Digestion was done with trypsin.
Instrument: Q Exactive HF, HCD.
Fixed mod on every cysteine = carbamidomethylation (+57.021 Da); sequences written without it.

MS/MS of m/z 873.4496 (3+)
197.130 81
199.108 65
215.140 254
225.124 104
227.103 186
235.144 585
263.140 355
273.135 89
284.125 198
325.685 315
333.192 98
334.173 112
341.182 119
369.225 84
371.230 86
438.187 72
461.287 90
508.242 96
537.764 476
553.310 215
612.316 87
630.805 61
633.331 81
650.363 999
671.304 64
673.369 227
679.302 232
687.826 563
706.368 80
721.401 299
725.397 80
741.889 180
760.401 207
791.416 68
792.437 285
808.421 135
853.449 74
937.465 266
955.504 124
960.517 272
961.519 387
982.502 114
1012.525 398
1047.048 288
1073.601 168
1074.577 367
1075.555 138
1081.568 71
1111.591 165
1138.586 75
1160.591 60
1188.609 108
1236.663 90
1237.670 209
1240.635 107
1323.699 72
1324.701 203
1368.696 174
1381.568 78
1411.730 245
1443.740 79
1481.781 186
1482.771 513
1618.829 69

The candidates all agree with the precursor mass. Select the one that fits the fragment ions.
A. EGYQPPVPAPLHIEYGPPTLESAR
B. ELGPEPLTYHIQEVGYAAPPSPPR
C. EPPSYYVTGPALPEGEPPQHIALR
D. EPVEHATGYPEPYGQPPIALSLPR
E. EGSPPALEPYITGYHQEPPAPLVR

B, sequence ELGPEPLTYHIQEVGYAAPPSPPR. How many b and y ions match? 1 for A, 15 for B, 2 for C, 1 for D and 0 for E.

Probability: 99%
Ions assigned: a(2) at 215.140 | b(2)-H2O at 225.124 | int(GPE) at 284.125 | y(6)^2 at 325.685 | y(3) at 369.225 | b(5)-H2O at 508.242 | y(5) at 553.310 | int(PLTYH) at 612.316 | y(6)-NH3 at 633.331 | y(6) at 650.363 | y(7) at 721.401 | int(PLTYHI) at 725.397 | y(8) at 792.437 | y(9) at 955.504 | y(10) at 1012.525 | y(19)^2 at 1047.048 | y(11) at 1111.591 | y(22)^2 at 1188.609 | y(12) at 1240.635 | y(13) at 1368.696 | y(14) at 1481.781 | y(15) at 1618.829
Likely co-fragmented peptide: YVASSYLSLSPDKWK [z=2] - b(2) at 263.140 | y(2) at 333.192 | y(3) at 461.287 | b(6) at 671.304 | y(5) at 673.369 | y(6) at 760.401 | y(8) at 960.517 | y(9) at 1073.601 | y(10) at 1236.663 | y(11) at 1323.699